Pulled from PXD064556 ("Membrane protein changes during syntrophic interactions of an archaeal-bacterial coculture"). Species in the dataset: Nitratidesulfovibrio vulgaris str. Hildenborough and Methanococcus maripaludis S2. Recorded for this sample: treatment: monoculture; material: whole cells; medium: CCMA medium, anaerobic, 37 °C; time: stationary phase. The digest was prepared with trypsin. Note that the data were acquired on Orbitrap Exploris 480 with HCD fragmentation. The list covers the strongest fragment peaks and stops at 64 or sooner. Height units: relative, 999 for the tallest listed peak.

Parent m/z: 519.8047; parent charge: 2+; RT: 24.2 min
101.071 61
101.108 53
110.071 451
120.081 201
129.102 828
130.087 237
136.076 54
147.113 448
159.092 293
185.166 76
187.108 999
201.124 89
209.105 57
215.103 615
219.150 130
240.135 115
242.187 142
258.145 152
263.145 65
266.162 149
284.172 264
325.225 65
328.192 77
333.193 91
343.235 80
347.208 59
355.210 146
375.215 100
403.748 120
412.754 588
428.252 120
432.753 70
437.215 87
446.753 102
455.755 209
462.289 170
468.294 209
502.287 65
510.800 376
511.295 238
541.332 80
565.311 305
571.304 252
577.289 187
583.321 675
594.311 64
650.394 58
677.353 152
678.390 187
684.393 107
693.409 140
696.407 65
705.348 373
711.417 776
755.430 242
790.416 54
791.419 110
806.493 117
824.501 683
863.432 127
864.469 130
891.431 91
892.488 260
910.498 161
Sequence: DVLKDIAHK
Est. probability: 0.99
Molecular formula: C46H79N13O14 | Calculated mass: 1037.5869 Da | Mass error: +7.6 ppm | Matched intensity: 71% | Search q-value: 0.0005 | Specificity: one end was not made by the enzyme | Order not fixed by the main ion series: none
Ions assigned: 147.113 [y1]; 284.172 [y2]; 355.210 [y3]; 468.294 [y4]; 583.321 [y5]; 711.417 [y6]; 824.501 [y7]; 412.754 [y7^2]; 462.289 [y8^2]; 215.103 [b2]; 571.304 [b5]; 684.393 [b6]; 755.430 [b7]; 892.488 [b8]; 446.753 [b8^2]; 129.102 [y1-18]; 130.087 [y1-17]; 266.162 [y2-18]; 565.311 [y5-18]; 693.409 [y6-18]; 347.208 [y6-18^2]; 806.493 [y7-18]; 403.748 [y7-18^2]; 187.108 [a2]; 510.800 [precursor-18^2]; 209.105 [internal AH]; 242.187 [internal LK]; 428.252 [internal KDIA]; 437.215 [internal DIAH]; 101.108 [K immonium]; 110.071 [H immonium]